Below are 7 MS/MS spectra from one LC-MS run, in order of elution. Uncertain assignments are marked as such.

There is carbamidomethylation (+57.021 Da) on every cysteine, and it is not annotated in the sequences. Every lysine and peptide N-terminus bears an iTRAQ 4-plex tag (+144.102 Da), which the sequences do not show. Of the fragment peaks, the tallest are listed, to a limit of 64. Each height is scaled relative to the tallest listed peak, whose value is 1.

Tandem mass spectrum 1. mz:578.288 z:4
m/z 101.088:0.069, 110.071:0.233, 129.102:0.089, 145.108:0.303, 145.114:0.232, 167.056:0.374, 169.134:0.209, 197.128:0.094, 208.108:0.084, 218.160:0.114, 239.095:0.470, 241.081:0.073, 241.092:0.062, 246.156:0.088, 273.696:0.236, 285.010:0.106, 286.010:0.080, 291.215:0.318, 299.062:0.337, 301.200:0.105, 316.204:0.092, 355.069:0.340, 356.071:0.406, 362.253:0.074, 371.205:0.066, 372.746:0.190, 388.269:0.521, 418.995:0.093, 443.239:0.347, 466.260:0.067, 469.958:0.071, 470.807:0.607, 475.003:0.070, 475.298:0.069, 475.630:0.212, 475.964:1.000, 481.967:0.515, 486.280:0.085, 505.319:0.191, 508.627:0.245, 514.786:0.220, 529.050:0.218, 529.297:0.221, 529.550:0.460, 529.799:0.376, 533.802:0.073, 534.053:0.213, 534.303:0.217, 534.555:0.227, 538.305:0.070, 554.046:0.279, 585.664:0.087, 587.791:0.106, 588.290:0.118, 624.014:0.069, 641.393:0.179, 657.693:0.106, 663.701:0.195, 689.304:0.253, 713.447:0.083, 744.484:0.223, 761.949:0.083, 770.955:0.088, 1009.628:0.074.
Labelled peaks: y1+ +K (291.22), y2+ +P (388.27), y4++ +SR (316.20), y5+ +I (744.48), y5++ (372.75), y7++ +PV (470.81), y11+++ (508.63), b1+ +T (246.16), y8-H2O+ (1009.63), y8-H2O++ (505.32), y11-H3PO4++ (713.45), y12-H3PO4++ (770.96), b3-H3PO4+ (443.24), b5-H3PO4+ (689.30), a1+ (218.16), whole tag (145.11)
Plausible peptides:
1) TNT(ph)MN(deam)GS(ph)KSPVISRPK - favoured
2) TNT(ph)MNGSKS(ph)PVISRPK as its M+1 isotope - outside chance

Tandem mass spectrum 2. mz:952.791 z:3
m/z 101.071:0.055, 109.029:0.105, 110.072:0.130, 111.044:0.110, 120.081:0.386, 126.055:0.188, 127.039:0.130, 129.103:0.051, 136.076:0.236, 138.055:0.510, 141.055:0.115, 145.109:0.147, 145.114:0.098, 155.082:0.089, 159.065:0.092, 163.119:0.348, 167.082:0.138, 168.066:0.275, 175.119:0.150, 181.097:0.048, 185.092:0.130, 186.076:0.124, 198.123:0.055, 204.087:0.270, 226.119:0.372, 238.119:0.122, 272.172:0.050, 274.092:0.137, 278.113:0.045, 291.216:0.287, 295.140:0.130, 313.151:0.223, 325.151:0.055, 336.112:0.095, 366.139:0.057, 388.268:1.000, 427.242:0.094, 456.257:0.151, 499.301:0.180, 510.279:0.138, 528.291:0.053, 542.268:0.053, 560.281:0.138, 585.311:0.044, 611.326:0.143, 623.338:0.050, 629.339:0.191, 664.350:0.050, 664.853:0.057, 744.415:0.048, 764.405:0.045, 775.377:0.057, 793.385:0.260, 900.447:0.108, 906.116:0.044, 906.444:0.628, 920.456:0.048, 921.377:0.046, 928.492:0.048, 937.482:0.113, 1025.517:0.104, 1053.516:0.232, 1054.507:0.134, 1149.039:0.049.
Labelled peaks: y1+ +K (291.22), y2+ +P (388.27), y5+ +NNQ (744.42), b4+ (427.24), b5+ +T (528.29), b6+ +T (629.34), b8+ +YN (906.44), b9+ +F (1053.52), y3-NH3+ (499.30), b5-H2O+ (510.28), b6-H2O+ (611.33), a9+ (1025.52), internal-PQS-H2O (295.14), internal-PQS (313.15), immonium Q (101.07), immonium F (120.08), immonium Y (136.08), whole tag (145.11)
Plausible peptides:
1) AGPGTTYNFPQSPSANEM(ox)TNNQPK as its M+1 isotope - favoured
2) AGPGTTYNFPQSPSAN(deam)EM(ox)TNNQPK - outside chance
A deamidated peptide is hard to tell from a heavier isotope of the unmodified one.

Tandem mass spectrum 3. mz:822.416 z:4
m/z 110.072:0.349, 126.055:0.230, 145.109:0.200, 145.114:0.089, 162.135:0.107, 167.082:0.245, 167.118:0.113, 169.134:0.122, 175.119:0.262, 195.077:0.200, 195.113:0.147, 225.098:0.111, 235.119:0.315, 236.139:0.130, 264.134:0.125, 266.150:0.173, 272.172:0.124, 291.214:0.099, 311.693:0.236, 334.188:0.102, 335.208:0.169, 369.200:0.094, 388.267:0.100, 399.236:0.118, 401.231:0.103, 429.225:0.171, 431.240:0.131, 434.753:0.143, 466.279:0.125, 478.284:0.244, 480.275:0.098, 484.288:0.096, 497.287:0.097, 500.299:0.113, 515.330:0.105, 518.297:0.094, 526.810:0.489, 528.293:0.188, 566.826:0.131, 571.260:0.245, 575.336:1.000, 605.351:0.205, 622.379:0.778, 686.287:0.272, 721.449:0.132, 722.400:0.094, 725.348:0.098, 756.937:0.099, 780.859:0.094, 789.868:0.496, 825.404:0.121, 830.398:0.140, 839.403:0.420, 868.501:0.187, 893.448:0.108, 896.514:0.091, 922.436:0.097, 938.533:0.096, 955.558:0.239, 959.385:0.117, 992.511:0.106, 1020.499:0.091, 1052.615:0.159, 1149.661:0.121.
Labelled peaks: y1+ +R (175.12), y2+ +P (272.17), y5+ +PPR (622.38), y5++ (311.69), y6+ +V (721.45), y8+ +PH (955.56), y8++ (478.28), y9+ +P (1052.62), y9++ (526.81), y10+ +P (1149.66), y10++ (575.34), b2+ +SH (369.20), b4+ +SD (571.26), b5+ +N(deam) (686.29), b8+ +GTD (959.39), b11++ +AFK (725.35), b12++ +E (789.87), b13++ +V (839.40), y5-NH3+ (605.35), y8-NH3+ (938.53), y9-NH3++ (518.30), y10-NH3++ (566.83), b12-H2O++ (780.86), b13-H2O++ (830.40), b15-H3PO4++ (922.44), b17-H3PO4++ (1020.50), internal-PP-CO (167.12), internal-PP (195.11), internal-HS (225.10), internal-PH (235.12), internal-PHV (334.19), internal-PPPH (429.23), internal-PPHV (431.24), internal-PPPHV (528.29), immonium H (110.07), whole tag (145.11)
Plausible peptides:
1) SHSDN(deam)GTDAFKEVPS(ph)PVPPPHVPPRPR - probable

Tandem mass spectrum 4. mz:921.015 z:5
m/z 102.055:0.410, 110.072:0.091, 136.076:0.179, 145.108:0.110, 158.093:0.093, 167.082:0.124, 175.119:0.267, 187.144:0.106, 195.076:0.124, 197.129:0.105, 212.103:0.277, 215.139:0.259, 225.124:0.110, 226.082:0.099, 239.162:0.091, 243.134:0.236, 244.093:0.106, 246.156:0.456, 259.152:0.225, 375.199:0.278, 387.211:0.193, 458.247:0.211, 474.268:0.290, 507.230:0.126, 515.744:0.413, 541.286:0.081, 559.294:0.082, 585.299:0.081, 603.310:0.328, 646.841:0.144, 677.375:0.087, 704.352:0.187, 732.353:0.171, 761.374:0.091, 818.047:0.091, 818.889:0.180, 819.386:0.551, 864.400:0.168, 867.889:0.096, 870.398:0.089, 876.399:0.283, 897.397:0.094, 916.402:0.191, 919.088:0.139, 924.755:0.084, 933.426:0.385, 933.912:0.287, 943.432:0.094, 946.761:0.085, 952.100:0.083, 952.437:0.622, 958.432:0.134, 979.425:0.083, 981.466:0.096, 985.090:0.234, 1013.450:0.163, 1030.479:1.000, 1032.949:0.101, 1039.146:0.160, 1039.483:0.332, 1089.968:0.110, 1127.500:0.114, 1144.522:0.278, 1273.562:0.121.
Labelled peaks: y1+ +R (175.12), y2+ +A (246.16), y3+ +E (375.20), y4+ +V (474.27), y5+ +E (603.31), y6+ +E (732.35), y7+ +S (819.39), y8+ +N (933.43), y9+ +P (1030.48), y9++ (515.74), y10+ +N (1144.52), y11+ +E (1273.56), b1+ +N (259.15), b2+ +Q (387.21), b3+ +A (458.25), b4+ +T (559.29), b10++ (646.84), b11++ +D (704.35), b12++ +N (761.37), b13++ +D (818.89), b14++ +D (876.40), b15++ +D (933.91), y1-NH3+ (158.09), y5-H2O+ (585.30), y8-NH3+ (916.40), y9-NH3+ (1013.45), y9-NH3++ (507.23), y10-NH3+ (1127.50), b4-H2O+ (541.29), b14-NH3++ (867.89), b18-H3PO4++ (1089.97), internal-TI-CO (187.14), internal-TI-H2O (197.13), internal-NP (212.10), internal-TI (215.14), internal-IE-H2O (225.12), internal-IE (243.13), internal-DQ (244.09), immonium E (102.06), immonium Y (136.08), whole tag (145.11)
Plausible peptides:
1) NQATSASSEKDNDDDQS(ph)DKGTYTIELENPNSEEVEAR as its M+2 isotope - favoured
2) NQATSASSEKDNDDDQSDKGTYT(ph)IELENPNSEEVEAR as its M+2 isotope - outside chance
3) NQATSASSEKDNDDDQSDKGT(ph)YTIELENPNSEEVEAR as its M+2 isotope - outside chance
Localization is not certain.

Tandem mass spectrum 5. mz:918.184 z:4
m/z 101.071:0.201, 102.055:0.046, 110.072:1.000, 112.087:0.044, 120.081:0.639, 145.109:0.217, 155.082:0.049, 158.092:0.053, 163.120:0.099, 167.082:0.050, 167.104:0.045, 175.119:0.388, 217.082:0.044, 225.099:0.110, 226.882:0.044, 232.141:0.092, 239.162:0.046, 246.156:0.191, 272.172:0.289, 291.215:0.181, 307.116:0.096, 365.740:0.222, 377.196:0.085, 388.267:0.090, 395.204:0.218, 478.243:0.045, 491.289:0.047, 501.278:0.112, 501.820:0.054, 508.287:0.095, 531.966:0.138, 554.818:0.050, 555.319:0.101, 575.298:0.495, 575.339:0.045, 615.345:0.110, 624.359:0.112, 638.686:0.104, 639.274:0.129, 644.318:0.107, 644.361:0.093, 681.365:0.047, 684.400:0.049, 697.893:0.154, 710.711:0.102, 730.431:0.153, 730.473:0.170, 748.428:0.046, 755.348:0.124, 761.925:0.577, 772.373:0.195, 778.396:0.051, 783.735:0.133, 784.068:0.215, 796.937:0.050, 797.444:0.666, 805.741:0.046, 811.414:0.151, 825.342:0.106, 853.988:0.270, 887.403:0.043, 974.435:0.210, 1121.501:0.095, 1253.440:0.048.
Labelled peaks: y1+ +R (175.12), y2+ +A (246.16), y3+ +M (377.20), y4+ +T (478.24), y5+ +P (575.30), b4+ (730.43), b5++ +K (501.82), b7++ +MN (624.36), b8++ +F (697.89), b9++ +Q (761.93), b9+++ (508.29), b10++ +A (797.44), b10+++ (531.97), b11++ +I (853.99), b12+++ +H (615.35), b13+++ +S (644.36), b17+++ (783.74), y1-NH3+ (158.09), y6-H3PO4+ (644.32), y7-H3PO4+ (772.37), y8-H3PO4+ (887.40), y9-H3PO4+ (974.44), y10-H3PO4+ (1121.50), internal-SE (217.08), internal-HS (225.10), immonium Q (101.07), immonium E (102.06), immonium H (110.07), immonium R-NH3 (112.09), immonium F (120.08), whole tag (145.11), b17+++ iso1 (784.07)
Plausible peptides:
1) KTPDKMNFQAIHSESSDTFSDQS(ph)PTMAR as its M+1 isotope - secure

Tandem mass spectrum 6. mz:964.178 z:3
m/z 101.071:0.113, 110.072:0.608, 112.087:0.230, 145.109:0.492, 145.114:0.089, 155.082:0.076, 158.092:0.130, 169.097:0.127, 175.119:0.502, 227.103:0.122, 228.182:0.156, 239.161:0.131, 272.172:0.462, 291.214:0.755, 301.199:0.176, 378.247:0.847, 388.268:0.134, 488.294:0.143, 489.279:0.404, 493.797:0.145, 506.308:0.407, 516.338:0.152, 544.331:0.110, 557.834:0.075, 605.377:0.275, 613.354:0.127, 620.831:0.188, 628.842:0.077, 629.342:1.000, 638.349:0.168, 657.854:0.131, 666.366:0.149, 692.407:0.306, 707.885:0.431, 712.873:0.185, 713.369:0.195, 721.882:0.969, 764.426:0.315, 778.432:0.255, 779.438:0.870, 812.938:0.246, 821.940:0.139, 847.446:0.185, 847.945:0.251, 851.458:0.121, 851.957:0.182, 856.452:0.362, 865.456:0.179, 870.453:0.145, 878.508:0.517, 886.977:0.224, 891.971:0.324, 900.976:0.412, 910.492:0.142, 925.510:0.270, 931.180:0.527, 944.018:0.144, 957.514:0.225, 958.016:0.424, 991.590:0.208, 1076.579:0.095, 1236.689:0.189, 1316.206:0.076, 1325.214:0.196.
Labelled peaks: y1+ +K (291.21), y2+ +S (378.25), y3+ +Q (506.31), y4+ +V (605.38), y5+ +S (692.41), y6+ +S (779.44), y7+ +V (878.51), y8+ +I (991.59), y11+ +SSA (1236.69), b4+ (544.33), y3-H2O+ (488.29), y3-NH3+ (489.28), b5-H3PO4+ (613.35), b7-H3PO4+ (870.45), b9-H3PO4++ (629.34), b10-H3PO4++ (657.85), b11-H3PO4++ (721.88), b12-H3PO4++ (778.43), b13-H3PO4++ (821.94), b14-H3PO4++ (865.46), b15-H3PO4++ (900.98), b16-H3PO4++ (957.51), a4+ (516.34), precursor-H3PO4+++ (931.18), immonium Q (101.07), immonium R-NH3 (112.09), whole tag (145.11), b16-H3PO4++ iso1 (958.02)
Plausible peptides:
1) SRGVS(ph)QEKDGQISSAIVSSVQSK as its M+1 isotope - probable
2) S(ph)RGVSQEKDGQISSAIVSSVQSK as its M+1 isotope - outside chance
Localization is not certain.

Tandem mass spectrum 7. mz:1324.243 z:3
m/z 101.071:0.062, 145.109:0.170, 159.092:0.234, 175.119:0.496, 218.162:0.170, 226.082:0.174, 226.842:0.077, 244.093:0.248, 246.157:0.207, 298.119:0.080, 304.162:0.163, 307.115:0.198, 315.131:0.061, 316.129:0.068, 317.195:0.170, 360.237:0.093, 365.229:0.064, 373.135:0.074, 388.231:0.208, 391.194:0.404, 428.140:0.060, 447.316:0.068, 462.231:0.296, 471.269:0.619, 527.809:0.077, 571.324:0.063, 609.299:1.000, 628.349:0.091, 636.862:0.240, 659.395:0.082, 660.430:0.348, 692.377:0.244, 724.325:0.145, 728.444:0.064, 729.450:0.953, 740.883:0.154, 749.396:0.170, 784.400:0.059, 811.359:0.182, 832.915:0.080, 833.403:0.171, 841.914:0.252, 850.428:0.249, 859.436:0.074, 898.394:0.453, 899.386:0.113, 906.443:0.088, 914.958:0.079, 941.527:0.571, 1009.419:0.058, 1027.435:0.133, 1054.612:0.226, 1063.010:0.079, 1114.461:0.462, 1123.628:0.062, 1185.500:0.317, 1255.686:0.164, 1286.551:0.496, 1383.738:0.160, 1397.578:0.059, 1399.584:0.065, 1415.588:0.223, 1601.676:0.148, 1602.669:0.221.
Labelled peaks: y1+ +R (175.12), y2+ +E (304.16), y3+ +S (391.19), y4+ +A (462.23), y5+ +F (609.30), y6+ +D (724.33), y7+ +S (811.36), y8+ +S (898.39), y9+ +E (1027.44), y10+ +S (1114.46), y11+ +A (1185.50), y12+ +T (1286.55), y13+ +E (1415.59), y14+ +W (1601.68), b1+ +T (246.16), b2+ +A (317.20), b3+ +A (388.23), b4+ +K (660.43), y9-H2O+ (1009.42), y13-H2O+ (1397.58), b5-H3PO4+ (729.45), b5-H3PO4++ (365.23), b7-H3PO4+ (941.53), b7-H3PO4++ (471.27), b8-H3PO4+ (1054.61), b8-H3PO4++ (527.81), b9-H3PO4++ (571.32), b10-H3PO4+ (1255.69), b10-H3PO4++ (628.35), b11-H3PO4+ (1383.74), b11-H3PO4++ (692.38), b12-H3PO4++ (749.40), b14-H3PO4++ (850.43), a1+ (218.16), a3+ (360.24), internal-DQ (244.09), internal-EW-H2O (298.12), internal-DQA (315.13), internal-EW (316.13), internal-NEE (373.14), immonium Q (101.07), immonium W (159.09), whole tag (145.11), y14+ iso1 (1602.67)
Plausible peptides:
1) TAAKS(ph)PDLSNQNSDQANEEWETASESSDFASER as its M+1 isotope - secure

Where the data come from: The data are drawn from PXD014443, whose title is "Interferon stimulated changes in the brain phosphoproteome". Species sampled: Mus musculus. Experimental condition: material: primary astrocytes; extract: singly phosphorylated peptides; fraction: 2. Digestion: trypsin. The spectra were recorded on Q Exactive.